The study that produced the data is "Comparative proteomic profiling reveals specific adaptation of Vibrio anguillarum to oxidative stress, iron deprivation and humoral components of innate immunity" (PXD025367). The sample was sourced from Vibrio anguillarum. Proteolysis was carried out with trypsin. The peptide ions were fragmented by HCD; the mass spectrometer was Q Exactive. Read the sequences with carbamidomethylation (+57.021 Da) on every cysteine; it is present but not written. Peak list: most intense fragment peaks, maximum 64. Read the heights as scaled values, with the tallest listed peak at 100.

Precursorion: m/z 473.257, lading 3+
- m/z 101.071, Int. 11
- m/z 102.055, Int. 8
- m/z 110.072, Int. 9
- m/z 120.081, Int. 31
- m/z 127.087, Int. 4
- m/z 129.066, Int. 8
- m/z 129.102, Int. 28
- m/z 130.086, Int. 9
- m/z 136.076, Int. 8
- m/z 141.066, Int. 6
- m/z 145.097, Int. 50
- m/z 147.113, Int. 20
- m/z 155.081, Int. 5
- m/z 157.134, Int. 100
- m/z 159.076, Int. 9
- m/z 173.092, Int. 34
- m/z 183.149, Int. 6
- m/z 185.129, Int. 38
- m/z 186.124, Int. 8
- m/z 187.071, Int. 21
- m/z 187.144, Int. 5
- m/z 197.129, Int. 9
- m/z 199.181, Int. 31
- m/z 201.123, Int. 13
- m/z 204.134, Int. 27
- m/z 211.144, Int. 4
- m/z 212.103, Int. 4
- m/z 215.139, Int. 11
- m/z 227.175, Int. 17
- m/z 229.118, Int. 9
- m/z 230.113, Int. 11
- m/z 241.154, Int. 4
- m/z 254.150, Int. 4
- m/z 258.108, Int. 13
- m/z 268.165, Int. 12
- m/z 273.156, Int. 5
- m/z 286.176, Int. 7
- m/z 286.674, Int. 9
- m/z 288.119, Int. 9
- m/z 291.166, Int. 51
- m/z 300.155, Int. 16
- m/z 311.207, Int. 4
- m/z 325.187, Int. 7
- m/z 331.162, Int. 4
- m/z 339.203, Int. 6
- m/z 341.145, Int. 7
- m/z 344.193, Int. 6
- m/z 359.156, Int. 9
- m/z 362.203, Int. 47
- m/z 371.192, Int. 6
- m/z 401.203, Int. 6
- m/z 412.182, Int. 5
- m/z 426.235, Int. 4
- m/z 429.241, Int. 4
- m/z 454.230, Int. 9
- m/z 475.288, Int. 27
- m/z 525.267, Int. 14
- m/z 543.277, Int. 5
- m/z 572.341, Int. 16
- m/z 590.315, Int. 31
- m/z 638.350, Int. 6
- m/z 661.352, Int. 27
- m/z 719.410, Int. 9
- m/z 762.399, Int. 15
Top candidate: ALTAGELTADLASGK 99%
Modifications: none
Cleavages seen: 11 of 14
Source protein: 3-isopropylmalate dehydrogenase (leuB, A0AAW4AWN7)
Protein's organism: Vibrio anguillarum
Ions assigned:
a2 157.134
y3 291.166
y4 362.203
b2 185.129
y4-17(2+) 173.092
y6 590.315
y1-18 129.102
y5 475.288
y7 661.352
y2 204.134
internal GE 187.071
y1 147.113
internal GEL 300.155
y8 762.399
b6-18 525.267
internal DL-28 201.123
internal AGE 258.108
b3-18 268.165
internal TAG 230.113
internal LT 215.139
internal AG-28 101.071
internal AS 159.076
internal DL 229.118
internal TAGE 359.156
internal LT-18 197.129
internal TAD 288.119
y1-17 130.086
imm E 102.055
internal AG 129.066
y2-18 186.124
b3 286.176
internal AS-18 141.066
y4-18 344.193
b4-18 339.203
b7-18 638.350
internal GELT 401.203
internal AGEL 371.192
b6 543.277
internal LT-28 187.144
y3-18 273.156
internal TAG-18 212.103
y9-18(2+) 429.241